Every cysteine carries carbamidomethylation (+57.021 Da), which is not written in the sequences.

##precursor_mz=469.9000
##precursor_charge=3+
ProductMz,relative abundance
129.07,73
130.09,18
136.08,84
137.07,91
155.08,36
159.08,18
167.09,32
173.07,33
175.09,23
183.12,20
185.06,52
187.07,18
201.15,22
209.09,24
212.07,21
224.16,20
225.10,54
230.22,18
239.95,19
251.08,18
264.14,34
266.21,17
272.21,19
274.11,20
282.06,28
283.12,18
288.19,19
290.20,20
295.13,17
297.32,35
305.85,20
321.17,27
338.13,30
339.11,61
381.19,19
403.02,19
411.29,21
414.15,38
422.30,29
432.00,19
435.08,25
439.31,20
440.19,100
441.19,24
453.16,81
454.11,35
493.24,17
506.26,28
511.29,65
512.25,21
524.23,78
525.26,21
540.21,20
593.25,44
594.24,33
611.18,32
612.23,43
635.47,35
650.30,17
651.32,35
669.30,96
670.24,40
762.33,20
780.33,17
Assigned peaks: y1 +R[+10.0083] 185.06; y2 +P 282.06; y3 +G 339.11; y4 +T 440.19; y5 +A 511.29; y7 +GT 669.30; b2 +HS 225.10; b3 +L 338.13; b4 +D 453.16; b5 +A 524.23; b6 +S 611.18; y1-H2O 167.09; y2-H2O 264.14; y3-H2O 321.17; y5-H2O 493.24; y8-NH3 780.33; b6-H2O 593.25; y6 or b13^2 612.23; y4+i 441.19; y5+i 512.25; b5+i 525.26; y7+i 670.24
Candidate: HSLDASQGTATGPR[+10.0083], firm
Modified residues: a heavy SILAC label on R14
Molecular formula: C50[13C]6H92N16[15N]4O22
From protein: Pyruvate dehydrogenase protein X component, mitochondrial (PDHX, O00330)
Position in protein: 195-208
Organism: Homo sapiens
Stretches of unproven order: H1-S2, G8-T9

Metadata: The sample derives from Homo sapiens. Acquisition was done on Orbitrap Fusion. MS2 resolution: low (0.5 m/z tolerance).